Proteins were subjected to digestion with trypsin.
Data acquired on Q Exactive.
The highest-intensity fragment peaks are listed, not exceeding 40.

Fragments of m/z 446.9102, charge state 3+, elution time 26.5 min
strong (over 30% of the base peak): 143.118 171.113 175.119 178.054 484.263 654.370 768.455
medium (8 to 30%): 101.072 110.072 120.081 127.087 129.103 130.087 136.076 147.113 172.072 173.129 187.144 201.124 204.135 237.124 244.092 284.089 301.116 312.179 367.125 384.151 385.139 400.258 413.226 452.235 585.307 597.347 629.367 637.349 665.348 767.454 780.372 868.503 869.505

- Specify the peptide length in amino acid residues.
  The peptide has 13 residues.

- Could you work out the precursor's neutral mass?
  Subtract 1.00728 from the m/z and multiply the result by 3: 1337.709 Da.

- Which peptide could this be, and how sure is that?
  VAGNETIGLATHR, confident

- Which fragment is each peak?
  y1 at 175.119 | y2 at 312.179 | y3 at 413.226 | y4 at 484.263 | y5 at 597.347 | y6 at 654.370 | y7 at 767.454 | y8 at 868.503 | b2 at 171.113 | y6-NH3 at 637.349 | a2 at 143.118 | internal GN at 172.072 | internal NE at 244.092 | internal GNE at 301.116 | imm(H) at 110.072

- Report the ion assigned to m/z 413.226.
  m/z 413.226 is assigned as y3, that is, the last 3 residues (THR), charge 1+.

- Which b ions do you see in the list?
  b2.